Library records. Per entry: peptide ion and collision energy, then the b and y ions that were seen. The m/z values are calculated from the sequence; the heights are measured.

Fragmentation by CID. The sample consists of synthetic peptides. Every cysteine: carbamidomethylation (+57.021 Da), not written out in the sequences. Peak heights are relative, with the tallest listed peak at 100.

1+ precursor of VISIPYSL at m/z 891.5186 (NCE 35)
479.250:100[y4] 592.334:5[y5]
673.392:2[b6] 679.366:6[y6]
760.424:3[b7]

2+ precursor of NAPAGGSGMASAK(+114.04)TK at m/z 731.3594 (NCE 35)
490.298:1[y3] 555.252:2[b7]
561.336:2[y4] 638.819:100[y13++]
648.367:3[y5] 674.338:6[y14++]
719.405:2[y6] 850.445:1[y7]
907.467:3[y8] 994.499:2[y9]
1051.520:3[y10] 1108.542:4[y11]
1276.631:2[y13]

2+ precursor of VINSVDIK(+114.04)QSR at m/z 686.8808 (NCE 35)
213.160:4[b2] 262.151:7[y2]
327.203:7[b3] 373.219:3[y5++]
390.210:22[y3] 414.235:8[b4]
430.733:1[y6++] 480.267:4[y7++]
513.303:10[b5] 523.783:5[y8++]
580.805:91[y9++] 599.825:2[b10++]
628.330:23[b6] 632.347:40[y4]
637.347:13[y10++] 741.414:9[b7]
745.432:23[y5] 860.458:100[y6]
959.527:19[y7] 983.552:9[b8]
1046.559:20[y8] 1111.611:6[b9]
1160.602:22[y9] 1198.643:3[b10]

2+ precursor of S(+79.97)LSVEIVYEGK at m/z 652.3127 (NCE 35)
204.134:5[y2] 281.090:14[b2]
333.177:8[y3] 368.122:8[b3]
467.190:7[b4] 468.755:3[y8++]
496.240:48[y4] 512.271:13[y9++]
568.814:3[y10++] 595.309:56[y5]
596.233:100[b5] 708.393:22[y6]
709.317:12[b6] 808.385:10[b7]
837.435:43[y7] 936.504:19[y8]
971.449:6[b8] 1023.536:20[y9]
1100.491:3[b9] 1157.513:3[b10]

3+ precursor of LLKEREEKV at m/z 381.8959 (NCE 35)
227.175:6[b2] 246.181:1[y2]
330.687:2[y5++] 385.232:1[b6++]
395.209:6[y6++] 459.256:100[y7++]
513.801:14[b8++] 515.798:30[y8++]

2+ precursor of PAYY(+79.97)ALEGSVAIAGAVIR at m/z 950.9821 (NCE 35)
288.203:4[y2] 332.160:3[b3]
387.271:7[y3] 435.282:1[y9++]
458.309:5[y4] 515.330:44[y5]
571.830:2[y12++] 575.190:18[b4]
586.367:100[y6] 628.372:2[y13++]
646.227:31[b5] 663.891:1[y14++]
699.451:43[y7] 759.311:38[b6]
770.488:69[y8] 785.405:7[y15++]
866.937:6[y16++] 869.557:33[y9]
888.354:62[b7] 902.456:11[y17++]
956.589:12[y10] 1013.610:92[y11]
1032.407:11[b9] 1131.476:10[b10]
1142.653:54[y12] 1202.513:34[b11]
1255.737:29[y13] 1315.597:44[b12]
1326.774:19[y14] 1386.634:19[b13]
1443.656:15[b14] 1514.693:8[b15]
1569.804:7[y15] 1613.761:10[b16]
1726.845:10[b17] 1732.867:2[y16]

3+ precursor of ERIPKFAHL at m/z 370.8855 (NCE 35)
132.102:6[y1] 244.137:5[y4++]
269.161:7[y2] 286.151:5[b2]
312.695:16[b5++] 340.198:5[y3]
356.711:6[y6++] 386.229:2[b6++]
399.235:12[b3] 413.253:2[y7++]
421.748:3[b7++] 487.266:16[y4]
490.277:100[b8++] 496.288:1[b4]
615.361:1[y5] 624.383:3[b5]

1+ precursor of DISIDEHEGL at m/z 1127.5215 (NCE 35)
455.225:12[y4] 544.261:2[b5]
584.267:8[y5] 673.304:2[b6]
699.294:13[y6] 810.363:38[b7]
812.378:6[y7] 899.411:22[y8]
939.405:100[b8] 996.427:30[b9]
1012.495:22[y9]

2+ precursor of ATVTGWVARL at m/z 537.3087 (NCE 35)
173.092:3[b2] 272.160:3[b3]
288.203:17[y2] 351.208:1[y6++]
359.240:24[y3] 373.208:18[b4]
401.732:3[y7++] 430.230:8[b5]
451.266:29[y8++] 458.309:46[y4]
471.761:100[b9++] 501.790:9[y9++]
616.309:13[b6] 644.388:24[y5]
701.409:36[y6] 715.377:11[b7]
786.414:8[b8] 802.457:36[y7]
901.525:13[y8] 942.516:7[b9]

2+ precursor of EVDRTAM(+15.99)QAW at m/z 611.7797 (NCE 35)
205.097:29[y1] 276.134:10[y2]
404.193:7[y3] 474.216:15[b8++]
497.724:2[y8++] 509.735:100[b9++]
547.258:5[y9++] 551.228:7[y4]
601.294:3[b5] 622.265:2[y5]
672.331:9[b6] 723.313:3[y6]
819.367:14[b7] 879.414:2[y7]
947.425:12[b8] 994.441:4[y8]
1018.462:67[b9]

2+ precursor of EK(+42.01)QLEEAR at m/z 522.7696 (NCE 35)
175.119:10[y1] 246.156:38[y2]
300.155:9[b2] 309.166:1[y5++]
373.196:5[y6++] 375.199:71[y3]
428.214:5[b3] 458.248:5[y7++]
504.241:100[y4] 541.298:2[b4]
617.325:53[y5] 670.341:4[b5]
745.384:64[y6] 799.383:5[b6]
870.420:2[b7] 915.489:3[y7]

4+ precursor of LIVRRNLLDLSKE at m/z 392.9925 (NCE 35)
227.175:7[b2] 238.639:10[y4++]
276.155:4[y2] 289.196:16[b7+++]
296.153:5[y5++] 326.891:22[b8+++]
363.187:40[y3] 365.233:70[b9+++]
376.748:5[b6++] 402.928:1[b10+++]
433.290:74[b7++] 448.265:100[y11+++]
474.637:1[b12+++] 476.271:19[y4]
485.960:44[y12+++] 489.832:31[b8++]
547.346:71[b9++] 591.298:30[y5]
603.888:6[b10++] 638.446:2[b5]
647.404:2[b11++]